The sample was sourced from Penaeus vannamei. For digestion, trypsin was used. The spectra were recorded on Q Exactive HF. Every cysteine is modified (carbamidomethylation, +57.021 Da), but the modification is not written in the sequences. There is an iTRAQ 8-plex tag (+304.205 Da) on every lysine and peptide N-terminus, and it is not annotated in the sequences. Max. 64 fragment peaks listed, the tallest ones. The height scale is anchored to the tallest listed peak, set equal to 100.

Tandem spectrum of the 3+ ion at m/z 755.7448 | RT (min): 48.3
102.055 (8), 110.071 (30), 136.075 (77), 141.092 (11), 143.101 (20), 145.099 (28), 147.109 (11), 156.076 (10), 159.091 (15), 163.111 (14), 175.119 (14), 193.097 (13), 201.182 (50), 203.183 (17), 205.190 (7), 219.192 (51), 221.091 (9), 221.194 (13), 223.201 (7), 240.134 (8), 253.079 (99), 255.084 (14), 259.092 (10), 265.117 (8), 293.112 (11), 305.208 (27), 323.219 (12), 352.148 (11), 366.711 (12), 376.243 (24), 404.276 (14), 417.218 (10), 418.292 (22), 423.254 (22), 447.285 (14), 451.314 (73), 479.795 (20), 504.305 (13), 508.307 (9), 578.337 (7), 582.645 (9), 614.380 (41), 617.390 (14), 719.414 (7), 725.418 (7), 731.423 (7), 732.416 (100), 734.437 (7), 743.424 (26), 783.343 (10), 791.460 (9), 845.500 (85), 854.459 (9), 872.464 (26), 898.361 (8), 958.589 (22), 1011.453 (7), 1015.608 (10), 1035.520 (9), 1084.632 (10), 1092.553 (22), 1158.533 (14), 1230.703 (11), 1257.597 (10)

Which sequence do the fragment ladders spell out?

The precursor m/z of 755.7448 at charge 3+ translates to a neutral mass of 2264.213 Da.

Reading from the C-terminal end, the y series starts at water plus a proton (19.018):
y1 451.314: +432.296 = K(+304.21)
y2 614.380: +163.066 = Y
y3 743.424: +129.044 = E
y4 872.464: +129.040 = E
y5 1035.520: +163.056 = Y
y6 1092.553: +57.033 = G
Delta mass, final y ion to intact peptide (MH+): 1172.67 = a gap of unknown composition

The b series goes from the N-terminus, and its starting value is a proton (1.007):
b1 376.243: +375.236 = A with the terminal +304.21
b2 447.285: +71.042 = A
b3 504.305: +57.020 = G
b4 617.390: +113.085 = L/I
b5 732.416: +115.026 = D
b6 845.500: +113.084 = L/I
b7 958.589: +113.089 = L/I
b8 1015.608: +57.019 = G
b? 1230.703: +215.095 = a mass that would fit N + T, or Q + S

Joining the ladders at b 1015.608 and y 1092.553: 158.07 = a mass that would fit A + S, or G + T

These singly charged ions give only part of the sequence: AAGLDLLG<158.07>GYEEYK. Leu and Ile weigh the same, so both are written L.

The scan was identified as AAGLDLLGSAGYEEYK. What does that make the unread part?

Gap 158.07 -> SA (158.069)
Peptide mass: 2264.215 Da (calculated).

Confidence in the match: firm
Fragment assignments:
| m/z | ion |
|---|---|
| 732.416 | b5 |
| 845.500 | b6 |
| 136.075 | immonium Y |
| 451.314 | y1 |
| 614.380 | y2 |
| 872.464 | y4 |
| 743.424 | y3 |
| 376.243 | b1 |
| 958.589 | b7 |
| 1092.553 | y6 |
| 617.390 | b4 |
| 447.285 | b2 |
| 504.305 | b3 |
| 193.097 | internal-GY-CO |
| 1230.703 | b11 |
| 293.112 | internal-YE |
| 1084.632 | b9-H2O |
| 1015.608 | b8 |
| 259.092 | internal-EE |
| 1035.520 | y5 |
| 854.459 | y4-H2O |
| 221.091 | internal-GY |
| 102.055 | immonium E |
| 265.117 | internal-YE-CO |
| 725.418 | y3-H2O |